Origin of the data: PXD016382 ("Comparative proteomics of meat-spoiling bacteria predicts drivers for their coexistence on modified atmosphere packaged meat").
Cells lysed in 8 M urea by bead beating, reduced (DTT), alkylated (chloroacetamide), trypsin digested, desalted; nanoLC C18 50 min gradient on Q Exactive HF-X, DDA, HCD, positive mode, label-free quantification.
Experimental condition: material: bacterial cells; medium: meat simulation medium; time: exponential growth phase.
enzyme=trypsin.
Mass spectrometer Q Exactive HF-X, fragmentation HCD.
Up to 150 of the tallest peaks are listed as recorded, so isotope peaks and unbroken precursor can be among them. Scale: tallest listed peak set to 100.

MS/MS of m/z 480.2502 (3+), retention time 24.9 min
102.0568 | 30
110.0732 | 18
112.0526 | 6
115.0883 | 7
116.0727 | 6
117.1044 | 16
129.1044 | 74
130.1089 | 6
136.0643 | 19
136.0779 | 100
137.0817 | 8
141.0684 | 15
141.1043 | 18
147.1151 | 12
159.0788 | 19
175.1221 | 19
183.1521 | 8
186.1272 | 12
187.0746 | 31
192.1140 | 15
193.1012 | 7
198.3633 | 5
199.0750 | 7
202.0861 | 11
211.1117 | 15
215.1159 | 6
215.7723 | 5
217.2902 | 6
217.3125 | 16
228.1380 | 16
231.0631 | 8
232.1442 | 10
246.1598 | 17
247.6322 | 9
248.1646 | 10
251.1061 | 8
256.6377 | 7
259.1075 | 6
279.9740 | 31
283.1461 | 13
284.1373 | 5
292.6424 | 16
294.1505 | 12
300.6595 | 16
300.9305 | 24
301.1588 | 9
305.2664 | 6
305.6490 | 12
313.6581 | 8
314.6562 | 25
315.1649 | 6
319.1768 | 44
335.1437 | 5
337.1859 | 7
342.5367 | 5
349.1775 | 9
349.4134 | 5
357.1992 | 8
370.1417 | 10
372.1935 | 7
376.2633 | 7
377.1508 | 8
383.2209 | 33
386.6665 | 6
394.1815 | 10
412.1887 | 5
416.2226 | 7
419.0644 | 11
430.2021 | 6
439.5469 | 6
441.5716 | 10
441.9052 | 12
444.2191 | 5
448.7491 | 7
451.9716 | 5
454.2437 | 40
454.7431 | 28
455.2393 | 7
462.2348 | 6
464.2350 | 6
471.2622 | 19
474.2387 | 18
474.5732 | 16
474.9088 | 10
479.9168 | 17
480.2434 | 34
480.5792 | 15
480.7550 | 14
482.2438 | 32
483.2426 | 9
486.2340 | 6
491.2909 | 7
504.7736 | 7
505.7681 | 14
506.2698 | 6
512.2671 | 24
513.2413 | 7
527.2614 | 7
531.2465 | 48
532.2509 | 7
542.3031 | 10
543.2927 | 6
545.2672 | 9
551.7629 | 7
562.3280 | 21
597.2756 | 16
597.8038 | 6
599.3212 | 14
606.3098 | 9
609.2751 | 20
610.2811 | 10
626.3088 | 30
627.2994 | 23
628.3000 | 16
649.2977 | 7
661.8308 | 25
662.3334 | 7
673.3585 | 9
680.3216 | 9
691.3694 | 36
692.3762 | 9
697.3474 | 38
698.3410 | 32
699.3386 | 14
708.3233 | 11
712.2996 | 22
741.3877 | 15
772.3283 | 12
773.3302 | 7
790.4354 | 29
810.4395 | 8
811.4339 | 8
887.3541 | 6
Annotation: 136.0779: immonium Y | 129.1044: y1-H2O | 691.3694: y6 | 102.0568: immonium E | 790.4354: y7 | 661.8308: y12-NH3++ | 562.3280: y5 | 474.2387: prec-H2O+++ | 474.5732: prec-H2O+++ isotope | 228.1380: b2 | 211.1117: b2-NH3 | 505.7681: y9++ | 147.1151: y1 | 248.1646: y2 | 474.9088: prec-H2O+++ 2nd isotope | 673.3585: y6-H2O | 606.3098: y11++ | 692.3762: y6 isotope | 137.0817: immonium Y isotope | 649.2977: b6 | 337.1859: y6-H2O++ | 662.3334: y12-NH3++ isotope | 491.2909: y4 | 376.2633: y3 | 416.2226: internal ADKT | 315.1649: b3 | 116.0727: y2-NH3++ | 259.1075: internal SNG | 597.8038: y11-NH3++ | 486.2340: b5 | 130.1089: y1-H2O isotope | 506.2698: y9++ isotope | 412.1887: b4-NH3
Candidates, best first:
* VQSNGYVEADKTK | confident
Mods: none | Calculated mass: 1437.7100 Da | Precursor mass error: +13.0 ppm | Matched intensity: 28% | Bonds covered: 11 of 12 | From protein: Gram-positive cocci surface proteins LPxTG domain-containing protein (CNY62_05655, A0A291BXI3) | Protein positions: 1017-1029 | Taxon: Brochothrix thermosphacta | Order not shown by the fragments: V1-Q2
Likely co-fragmented peptide: DGKETPLANEHAR, charge 3, m/z 479.91; its peaks: 175.1221: y1 | 246.1598: y2 | 383.2209: y3 | 430.2021: b4 | 512.2671: y4 | 531.2465: b5 | 626.3088: y5 | 628.3000: b6 | 697.3474: y6 | 741.3877: b7